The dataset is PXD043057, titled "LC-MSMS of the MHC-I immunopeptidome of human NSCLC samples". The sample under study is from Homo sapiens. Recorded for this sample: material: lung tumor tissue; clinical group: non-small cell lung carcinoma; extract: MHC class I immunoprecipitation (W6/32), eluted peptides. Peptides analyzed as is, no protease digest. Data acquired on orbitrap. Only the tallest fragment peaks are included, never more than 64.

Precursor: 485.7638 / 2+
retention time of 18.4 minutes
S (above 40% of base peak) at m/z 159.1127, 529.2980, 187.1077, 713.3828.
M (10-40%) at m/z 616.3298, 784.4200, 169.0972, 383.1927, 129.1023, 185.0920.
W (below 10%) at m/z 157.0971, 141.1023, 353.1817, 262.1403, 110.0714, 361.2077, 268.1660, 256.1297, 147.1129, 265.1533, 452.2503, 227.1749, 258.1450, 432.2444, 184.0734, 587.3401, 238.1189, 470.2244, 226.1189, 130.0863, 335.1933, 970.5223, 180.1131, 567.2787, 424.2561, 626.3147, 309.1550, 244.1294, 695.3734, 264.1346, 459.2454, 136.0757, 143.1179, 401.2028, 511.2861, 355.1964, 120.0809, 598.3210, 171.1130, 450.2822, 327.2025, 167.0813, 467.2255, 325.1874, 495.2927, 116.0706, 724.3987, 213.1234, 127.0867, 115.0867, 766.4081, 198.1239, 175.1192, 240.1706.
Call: SVAPSPAVDK
ID confidence: 99%
Modifications: none | Protein match: Lysine-specific demethylase 5C (KDM5C, P41229) | Residues: 959-968 | Taxon: Homo sapiens | Measured neutral mass: 969.513 Da
Interpreted peaks:
129.1023: y1-H2O
130.0863: y1-NH3
143.1179: internal VA-CO
147.1129: y1
157.0971: internal PS-CO
159.1127: a2
167.0813: internal PS-H2O
169.0972: b2-H2O
171.1130: internal VA
185.0920: internal PS
187.1077: b2
238.1189: internal APS-H2O
244.1294: y2-H2O
256.1297: internal APS
258.1450: b3
262.1403: y2
265.1533: y5^2+
268.1660: internal VAP
327.2025: a4
353.1817: internal APSP
355.1964: b4
361.2077: y3
383.1927: internal PAVD
432.2444: y4
452.2503: internal PSPAV
511.2861: y5-H2O
529.2980: y5
567.2787: internal PSPAVD
598.3210: y6-H2O
616.3298: y6
695.3734: y7-H2O
713.3828: y7
766.4081: y8-H2O
784.4200: y8
970.5223: precursor